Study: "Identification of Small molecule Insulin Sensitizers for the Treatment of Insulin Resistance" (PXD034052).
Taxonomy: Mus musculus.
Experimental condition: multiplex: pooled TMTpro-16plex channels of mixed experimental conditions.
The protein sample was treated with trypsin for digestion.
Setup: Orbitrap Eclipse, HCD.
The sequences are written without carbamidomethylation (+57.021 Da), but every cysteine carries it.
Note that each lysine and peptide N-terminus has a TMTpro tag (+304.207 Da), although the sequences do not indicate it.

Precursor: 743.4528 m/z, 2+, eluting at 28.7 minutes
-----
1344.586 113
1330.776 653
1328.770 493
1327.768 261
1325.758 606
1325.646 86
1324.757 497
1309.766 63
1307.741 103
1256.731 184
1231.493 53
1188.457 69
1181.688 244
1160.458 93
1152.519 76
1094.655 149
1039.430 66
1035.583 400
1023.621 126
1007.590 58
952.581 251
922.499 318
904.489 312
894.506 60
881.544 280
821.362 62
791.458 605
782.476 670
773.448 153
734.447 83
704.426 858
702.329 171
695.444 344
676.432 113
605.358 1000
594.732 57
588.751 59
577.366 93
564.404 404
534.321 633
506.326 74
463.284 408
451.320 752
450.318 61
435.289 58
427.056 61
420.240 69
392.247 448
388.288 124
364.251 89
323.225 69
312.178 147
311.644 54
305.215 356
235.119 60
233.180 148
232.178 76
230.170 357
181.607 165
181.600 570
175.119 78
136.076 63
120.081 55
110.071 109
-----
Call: SAAAVSMLK (99%)
Modifications: only the fixed ones | Calculated mass: 1484.8882 Da | Error: +1.9 ppm | Share of listed intensity explained: 59% | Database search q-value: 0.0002 | Protein's organism: Mus musculus | Neutral mass: 1484.891 Da | Specificity: one end was not made by the enzyme | Residues whose order the peaks leave open: none
Ion assignments: intact tag 305.215, a1 364.251, b1 392.247, a2 435.289, y1 451.320, b2 463.284, a3 506.326, b3 534.321, y2 564.404, a4 577.366, b4 605.358, a5 676.432, y3 695.444, b5 704.426, p-H2O^2 734.447, b6-H2O 773.448, y4 782.476, b6 791.458, y5 881.544, a7 894.506, b7-H2O 904.489, b7 922.499, y6 952.581, a8 1007.590, y7 1023.621, b8 1035.583, y8 1094.655